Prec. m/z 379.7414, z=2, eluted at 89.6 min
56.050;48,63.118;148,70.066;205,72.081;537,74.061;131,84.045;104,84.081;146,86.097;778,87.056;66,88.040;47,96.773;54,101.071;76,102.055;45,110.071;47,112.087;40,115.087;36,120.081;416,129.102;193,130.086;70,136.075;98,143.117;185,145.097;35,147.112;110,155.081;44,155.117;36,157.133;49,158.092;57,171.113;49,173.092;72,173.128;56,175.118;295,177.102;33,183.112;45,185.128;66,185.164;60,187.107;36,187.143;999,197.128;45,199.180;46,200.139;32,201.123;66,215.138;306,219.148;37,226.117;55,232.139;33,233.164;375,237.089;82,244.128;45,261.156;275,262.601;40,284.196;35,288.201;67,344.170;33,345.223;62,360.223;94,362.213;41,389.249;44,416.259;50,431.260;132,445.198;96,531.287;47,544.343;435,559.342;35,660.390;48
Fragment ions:
72.081 immonium V
74.061 a1
84.081 immonium K-NH3
86.097 immonium L/I
87.056 immonium N
129.102 y1-H2O
130.086 y1-NH3
143.117 int(AV-CO)
147.112 y1
157.133 int(LA-CO)
171.113 int(AV)
185.128 int(LA)
187.143 a2
197.128 b2-H2O
215.138 b2
244.128 y2-NH3
261.156 y2
284.196 int(LAV)
360.223 y3
431.260 y4
544.343 y5
Best candidate: TLLAVNK
Est. probability: 98%
Formula: C34H63N9O10
Precursor error: -2.0 ppm
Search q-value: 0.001
Neutral mass: 757.468 Da
Residues the ladder does not order: T1-L2

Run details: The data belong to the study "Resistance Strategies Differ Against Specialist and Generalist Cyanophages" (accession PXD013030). Sample conditions: organism: Synechococcus; treatment: cyanophage infection. The digesting enzyme was trypsin. MS instrument: Q Exactive | fragmentation: HCD.